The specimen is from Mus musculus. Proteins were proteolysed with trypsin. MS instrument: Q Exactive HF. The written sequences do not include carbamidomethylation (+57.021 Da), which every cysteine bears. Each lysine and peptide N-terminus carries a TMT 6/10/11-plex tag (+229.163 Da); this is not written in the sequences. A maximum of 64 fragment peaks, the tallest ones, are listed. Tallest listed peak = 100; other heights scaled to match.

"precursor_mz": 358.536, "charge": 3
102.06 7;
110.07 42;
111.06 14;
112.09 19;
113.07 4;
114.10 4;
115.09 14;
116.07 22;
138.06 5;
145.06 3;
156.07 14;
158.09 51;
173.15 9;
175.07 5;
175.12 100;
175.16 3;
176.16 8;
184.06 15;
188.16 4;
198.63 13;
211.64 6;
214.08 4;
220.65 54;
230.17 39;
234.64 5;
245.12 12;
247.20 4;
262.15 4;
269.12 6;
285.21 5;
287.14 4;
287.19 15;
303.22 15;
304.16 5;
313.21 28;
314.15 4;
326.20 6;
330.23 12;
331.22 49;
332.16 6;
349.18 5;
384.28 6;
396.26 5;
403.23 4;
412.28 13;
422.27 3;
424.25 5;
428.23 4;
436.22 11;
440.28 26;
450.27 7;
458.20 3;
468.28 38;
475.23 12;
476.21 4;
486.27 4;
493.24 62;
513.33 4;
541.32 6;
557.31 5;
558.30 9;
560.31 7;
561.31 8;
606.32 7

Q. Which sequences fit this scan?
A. THIGSSSR
Assignment confidence: high

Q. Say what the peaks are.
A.
110.07,imm(H)
112.09,imm(R-17)
145.06,internal GS
158.09,y1-17
175.07,internal SS
175.12,y1
230.17,intact tag
234.64,b2^2
245.12,y2-17
262.15,y2
303.22,a1
331.22,b1
332.16,y3-17
349.18,y3
436.22,y4
440.28,a2
450.27,b2-18
468.28,b2
475.23,y5-18
476.21,y5-17
493.24,y5
606.32,y6

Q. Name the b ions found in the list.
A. b1 and b2.

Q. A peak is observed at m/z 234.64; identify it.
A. The signal at m/z 234.64 is annotated b2^2: the first 2 residues (TH), charge 2+.